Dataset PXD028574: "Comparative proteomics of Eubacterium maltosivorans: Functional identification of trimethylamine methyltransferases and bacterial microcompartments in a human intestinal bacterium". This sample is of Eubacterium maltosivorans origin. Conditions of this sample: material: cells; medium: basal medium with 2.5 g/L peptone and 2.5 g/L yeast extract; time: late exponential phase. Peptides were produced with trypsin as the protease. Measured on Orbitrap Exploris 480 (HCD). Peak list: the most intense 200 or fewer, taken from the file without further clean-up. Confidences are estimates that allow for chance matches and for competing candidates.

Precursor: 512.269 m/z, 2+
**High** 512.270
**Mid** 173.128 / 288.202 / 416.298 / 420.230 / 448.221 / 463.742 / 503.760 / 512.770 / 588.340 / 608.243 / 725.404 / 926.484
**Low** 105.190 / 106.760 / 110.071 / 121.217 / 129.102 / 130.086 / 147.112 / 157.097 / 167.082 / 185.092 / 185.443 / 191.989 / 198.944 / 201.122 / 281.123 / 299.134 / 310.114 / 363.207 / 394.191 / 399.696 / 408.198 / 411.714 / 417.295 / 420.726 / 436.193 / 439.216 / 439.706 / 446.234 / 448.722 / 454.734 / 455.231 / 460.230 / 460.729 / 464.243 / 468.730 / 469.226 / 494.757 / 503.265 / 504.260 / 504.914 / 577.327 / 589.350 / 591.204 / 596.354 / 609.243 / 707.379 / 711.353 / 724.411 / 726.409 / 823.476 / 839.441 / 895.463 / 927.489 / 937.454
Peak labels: 147.112 = y1, 416.298 = y3, 588.340 = y5, 725.404 = y6, 363.207 = y6++, 839.441 = y7, 420.230 = y7++, 926.484 = y8, 463.742 = y8++, 185.092 = b2, 299.134 = b3, 436.193 = b4, 608.243 = b6, 439.216 = b8++, 129.102 = y1-H2O, 130.086 = y1-NH3, 707.379 = y6-H2O, 411.714 = y7-NH3++, 454.734 = y8-H2O++, 455.231 = y8-NH3++, 167.082 = b2-H2O, 281.123 = b3-H2O, 591.204 = b6-NH3, 157.097 = a2, 408.198 = a4, 503.265 = prec-H2O++, 503.760 = prec-NH3++, 512.270 = prec++, 310.114 = internal HGD, 110.071 = Imm-H, 464.243 = y8++ iso1, 504.260 = prec-NH3++ iso1, 512.770 = prec++ iso1, 609.243 = b6 iso1, 726.409 = y6 iso1, 927.489 = y8 iso1
Matches:
1) PSNHGDLRK (firm)
PTMs: none | Molecular formula: C42H70N16O14 | Calculated mass: 1022.5257 Da | Intensity explained: 73% | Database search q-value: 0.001 | Protein: Transcriptional regulator (CPZ25_004535, A0A2A5TGD6) | Protein positions: 156-164 | Observed mass: 1022.523 Da | Specificity: one end was not made by the enzyme